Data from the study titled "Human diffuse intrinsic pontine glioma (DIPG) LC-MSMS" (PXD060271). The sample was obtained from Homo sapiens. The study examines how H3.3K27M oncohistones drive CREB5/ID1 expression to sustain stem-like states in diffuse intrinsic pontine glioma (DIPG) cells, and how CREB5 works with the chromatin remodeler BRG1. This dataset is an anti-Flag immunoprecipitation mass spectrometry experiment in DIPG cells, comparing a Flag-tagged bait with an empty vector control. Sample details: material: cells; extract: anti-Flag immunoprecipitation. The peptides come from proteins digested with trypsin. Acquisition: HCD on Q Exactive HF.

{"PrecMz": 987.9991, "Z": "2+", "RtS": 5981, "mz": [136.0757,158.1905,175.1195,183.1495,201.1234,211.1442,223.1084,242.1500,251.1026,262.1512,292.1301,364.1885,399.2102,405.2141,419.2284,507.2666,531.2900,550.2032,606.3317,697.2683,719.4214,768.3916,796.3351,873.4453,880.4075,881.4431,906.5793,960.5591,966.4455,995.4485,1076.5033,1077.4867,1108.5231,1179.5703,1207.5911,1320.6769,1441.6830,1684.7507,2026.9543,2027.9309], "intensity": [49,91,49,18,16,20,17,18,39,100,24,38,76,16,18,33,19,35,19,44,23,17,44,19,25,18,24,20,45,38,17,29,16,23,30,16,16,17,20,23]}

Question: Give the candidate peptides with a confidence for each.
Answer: SYLYQILQGIVFC(triox)HSR (90%)

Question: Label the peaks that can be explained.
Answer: 136.0757: imm. Y | 175.1195: y1 | 223.1084: a2 | 242.1500: internal QI | 251.1026: b2 | 262.1512: y2 | 292.1301: internal YQ | 364.1885: b3 | 399.2102: y3 | 405.2141: internal LYQ | 550.2032: y4 | 697.2683: y5 | 768.3916: b6 | 796.3351: y6 | 966.4455: y8 | 1076.5033: y9-H2O | 1077.4867: y9-NH3 | 1207.5911: y10 | 1320.6769: y11

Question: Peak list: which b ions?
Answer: b2, b3 and b6.